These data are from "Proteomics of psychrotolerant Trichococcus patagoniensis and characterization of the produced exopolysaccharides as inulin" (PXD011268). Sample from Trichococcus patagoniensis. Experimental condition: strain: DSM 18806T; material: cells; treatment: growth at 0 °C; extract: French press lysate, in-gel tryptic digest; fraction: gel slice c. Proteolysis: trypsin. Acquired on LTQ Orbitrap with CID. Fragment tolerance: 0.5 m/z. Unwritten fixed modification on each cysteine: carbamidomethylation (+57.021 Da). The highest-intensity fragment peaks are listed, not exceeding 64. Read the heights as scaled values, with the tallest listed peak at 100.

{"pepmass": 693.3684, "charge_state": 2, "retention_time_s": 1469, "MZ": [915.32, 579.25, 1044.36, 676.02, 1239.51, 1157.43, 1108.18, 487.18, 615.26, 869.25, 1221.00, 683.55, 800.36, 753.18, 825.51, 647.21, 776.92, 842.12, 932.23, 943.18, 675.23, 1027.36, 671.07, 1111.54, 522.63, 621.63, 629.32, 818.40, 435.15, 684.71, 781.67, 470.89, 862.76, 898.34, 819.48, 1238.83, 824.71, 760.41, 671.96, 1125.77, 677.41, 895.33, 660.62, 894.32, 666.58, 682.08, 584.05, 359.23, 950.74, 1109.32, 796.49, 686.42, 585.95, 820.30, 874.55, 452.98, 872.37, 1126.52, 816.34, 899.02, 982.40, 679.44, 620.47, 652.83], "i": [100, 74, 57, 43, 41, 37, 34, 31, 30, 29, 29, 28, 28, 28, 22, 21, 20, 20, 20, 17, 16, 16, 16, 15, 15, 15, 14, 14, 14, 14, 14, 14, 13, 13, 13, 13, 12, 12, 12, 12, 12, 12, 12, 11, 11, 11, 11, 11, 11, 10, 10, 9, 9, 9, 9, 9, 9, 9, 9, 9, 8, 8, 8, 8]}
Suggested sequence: EVLEDNAQQVLK
Certainty: near certain, 99%
Theoretical neutral mass: 1384.7198 Da
Mass error: +1.8 ppm
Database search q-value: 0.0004
Taxon: Trichococcus patagoniensis
Measured neutral mass: 1384.722 Da
Peaks accounted for: 359.23 (y3), 487.18 (y4), 615.26 (y5), 686.42 (y6), 800.36 (y7), 915.32 (y8), 1044.36 (y9), 522.63 (y9++), 1157.43 (y10), 579.25 (y10++), 1027.36 (b9), 1126.52 (b10), 1239.51 (b11), 898.34 (y8-NH3), 753.18 (b7-H2O)